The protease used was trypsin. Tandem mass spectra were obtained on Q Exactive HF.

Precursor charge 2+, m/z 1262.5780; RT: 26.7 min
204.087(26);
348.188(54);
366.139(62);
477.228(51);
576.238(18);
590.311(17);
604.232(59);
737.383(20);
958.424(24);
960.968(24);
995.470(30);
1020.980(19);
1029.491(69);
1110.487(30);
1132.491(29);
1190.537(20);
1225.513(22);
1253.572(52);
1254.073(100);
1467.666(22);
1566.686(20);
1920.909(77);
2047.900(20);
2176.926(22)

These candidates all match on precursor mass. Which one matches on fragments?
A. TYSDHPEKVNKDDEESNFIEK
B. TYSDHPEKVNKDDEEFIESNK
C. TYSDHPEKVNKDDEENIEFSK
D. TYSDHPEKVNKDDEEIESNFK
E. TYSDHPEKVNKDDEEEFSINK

It's B: TYSDHPEKVNKDDEEFIESNK. The counts of b and y ions that match are 10 for A, 16 for B, 10 for C, 10 for D and 11 for E.

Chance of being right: 0.99
Peak identities: 348.19: y3, 477.23: y4, 576.24: a5, 590.31: y5, 604.23: b5, 737.38: y6, 958.42: b8, 960.97: y16++, 995.47: y8, 1020.98: y17-NH3++, 1029.49: y17++, 1110.49: y9, 1132.49: b19++, 1225.51: y10, 1253.57: p-H2O++, 1254.07: p-NH3++, 1467.67: y12, 1920.91: y16, 2047.90: b17, 2176.93: b18